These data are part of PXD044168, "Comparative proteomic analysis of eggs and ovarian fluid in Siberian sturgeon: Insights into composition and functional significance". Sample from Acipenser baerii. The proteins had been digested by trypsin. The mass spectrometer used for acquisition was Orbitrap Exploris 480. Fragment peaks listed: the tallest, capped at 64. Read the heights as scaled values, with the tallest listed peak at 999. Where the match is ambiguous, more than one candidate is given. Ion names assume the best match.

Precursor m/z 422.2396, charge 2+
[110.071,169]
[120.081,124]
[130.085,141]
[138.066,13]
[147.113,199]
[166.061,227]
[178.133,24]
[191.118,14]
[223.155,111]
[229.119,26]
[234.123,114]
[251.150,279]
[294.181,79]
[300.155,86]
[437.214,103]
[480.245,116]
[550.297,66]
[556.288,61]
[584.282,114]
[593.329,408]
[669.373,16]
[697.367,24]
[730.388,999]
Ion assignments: 147.113 y1+ | 593.329 y5+ | 251.150 b2+ | 437.214 b4+ | 584.282 b5+ | 697.367 b6+ | 130.085 y1-NH3+ | 223.155 a2+ | 556.288 a5+ | 669.373 a6+ | 300.155 internal LGE | 110.071 imm. H | 120.081 imm. F
Suggested sequence: HLGEFLK, probability 0.95
Mods: none
Monoisotopic mass: 842.4650 Da
Mass error: -0.5 ppm
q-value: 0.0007
Precursor neutral mass: 842.465 Da